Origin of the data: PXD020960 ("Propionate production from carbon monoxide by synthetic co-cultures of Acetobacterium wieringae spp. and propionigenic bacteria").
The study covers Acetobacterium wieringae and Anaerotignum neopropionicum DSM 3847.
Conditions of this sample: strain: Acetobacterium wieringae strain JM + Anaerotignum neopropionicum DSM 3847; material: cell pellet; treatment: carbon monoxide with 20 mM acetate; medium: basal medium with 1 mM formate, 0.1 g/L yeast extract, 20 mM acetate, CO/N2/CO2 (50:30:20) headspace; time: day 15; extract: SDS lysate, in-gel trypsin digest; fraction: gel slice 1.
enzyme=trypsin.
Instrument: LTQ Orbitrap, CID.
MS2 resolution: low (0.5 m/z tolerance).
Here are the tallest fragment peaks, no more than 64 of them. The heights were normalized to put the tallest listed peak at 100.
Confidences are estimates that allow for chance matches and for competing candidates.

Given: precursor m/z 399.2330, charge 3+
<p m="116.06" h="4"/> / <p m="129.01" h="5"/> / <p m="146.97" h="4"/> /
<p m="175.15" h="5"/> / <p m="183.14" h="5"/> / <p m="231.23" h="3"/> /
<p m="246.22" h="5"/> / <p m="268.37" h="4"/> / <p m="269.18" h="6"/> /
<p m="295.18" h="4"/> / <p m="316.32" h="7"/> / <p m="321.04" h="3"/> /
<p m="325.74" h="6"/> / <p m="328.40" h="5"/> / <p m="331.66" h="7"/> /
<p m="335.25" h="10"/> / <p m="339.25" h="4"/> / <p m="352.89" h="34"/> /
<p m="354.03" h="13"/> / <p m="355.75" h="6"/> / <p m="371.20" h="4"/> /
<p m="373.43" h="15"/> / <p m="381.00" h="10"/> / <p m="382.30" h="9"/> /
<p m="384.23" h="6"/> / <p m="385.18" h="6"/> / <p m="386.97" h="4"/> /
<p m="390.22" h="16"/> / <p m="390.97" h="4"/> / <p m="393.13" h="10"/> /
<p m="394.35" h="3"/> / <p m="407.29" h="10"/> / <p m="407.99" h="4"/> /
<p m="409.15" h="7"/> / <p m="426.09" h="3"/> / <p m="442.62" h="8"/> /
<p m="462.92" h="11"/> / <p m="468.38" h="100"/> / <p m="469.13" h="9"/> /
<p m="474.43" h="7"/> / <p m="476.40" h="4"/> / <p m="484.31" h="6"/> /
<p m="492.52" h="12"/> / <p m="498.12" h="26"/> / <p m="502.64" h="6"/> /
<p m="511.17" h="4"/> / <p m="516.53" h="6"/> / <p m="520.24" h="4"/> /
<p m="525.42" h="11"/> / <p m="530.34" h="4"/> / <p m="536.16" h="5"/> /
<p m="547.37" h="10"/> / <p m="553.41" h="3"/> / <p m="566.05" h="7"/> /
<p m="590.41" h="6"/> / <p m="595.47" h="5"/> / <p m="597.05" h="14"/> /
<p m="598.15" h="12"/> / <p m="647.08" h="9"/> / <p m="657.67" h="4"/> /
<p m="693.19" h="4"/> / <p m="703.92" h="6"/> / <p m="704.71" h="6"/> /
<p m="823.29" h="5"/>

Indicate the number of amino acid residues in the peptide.
It has 10 residues.

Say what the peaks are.
146.97 → y1 +K
373.43 → y3 +PE
536.16 → y4 +Y
352.89 → y6++ +PA
492.52 → b4
525.42 → b9++

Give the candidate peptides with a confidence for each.
IKHLPAYPEK, probability 0.95

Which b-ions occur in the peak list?
b4 and b9.